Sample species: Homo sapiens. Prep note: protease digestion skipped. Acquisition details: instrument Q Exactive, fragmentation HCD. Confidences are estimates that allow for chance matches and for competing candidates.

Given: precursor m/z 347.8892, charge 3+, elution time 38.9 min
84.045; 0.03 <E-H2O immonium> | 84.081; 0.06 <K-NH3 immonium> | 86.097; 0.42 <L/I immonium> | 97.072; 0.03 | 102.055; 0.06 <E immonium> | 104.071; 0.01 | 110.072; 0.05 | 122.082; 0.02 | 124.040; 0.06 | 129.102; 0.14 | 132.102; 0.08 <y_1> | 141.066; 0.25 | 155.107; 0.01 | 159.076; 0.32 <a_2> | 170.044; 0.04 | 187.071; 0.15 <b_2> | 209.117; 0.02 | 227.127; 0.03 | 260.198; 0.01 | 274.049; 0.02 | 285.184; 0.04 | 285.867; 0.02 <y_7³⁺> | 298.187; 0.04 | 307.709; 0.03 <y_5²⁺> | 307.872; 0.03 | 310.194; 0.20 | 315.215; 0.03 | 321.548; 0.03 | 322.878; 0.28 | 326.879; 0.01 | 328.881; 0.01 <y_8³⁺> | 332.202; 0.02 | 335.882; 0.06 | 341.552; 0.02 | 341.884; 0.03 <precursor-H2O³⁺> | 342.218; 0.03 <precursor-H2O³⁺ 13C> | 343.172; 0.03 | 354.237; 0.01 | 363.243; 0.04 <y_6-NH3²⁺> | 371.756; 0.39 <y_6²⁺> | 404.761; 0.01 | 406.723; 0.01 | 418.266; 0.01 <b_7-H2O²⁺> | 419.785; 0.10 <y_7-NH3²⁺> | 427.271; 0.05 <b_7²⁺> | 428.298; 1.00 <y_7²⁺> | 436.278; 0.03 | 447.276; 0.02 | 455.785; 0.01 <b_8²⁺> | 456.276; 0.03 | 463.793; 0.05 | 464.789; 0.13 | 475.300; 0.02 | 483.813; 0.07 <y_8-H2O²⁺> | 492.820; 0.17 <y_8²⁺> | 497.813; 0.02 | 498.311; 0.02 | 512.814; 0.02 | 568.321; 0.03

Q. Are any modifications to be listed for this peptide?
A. The answer is no.

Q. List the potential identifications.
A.
#1 GELKRRLGL	99%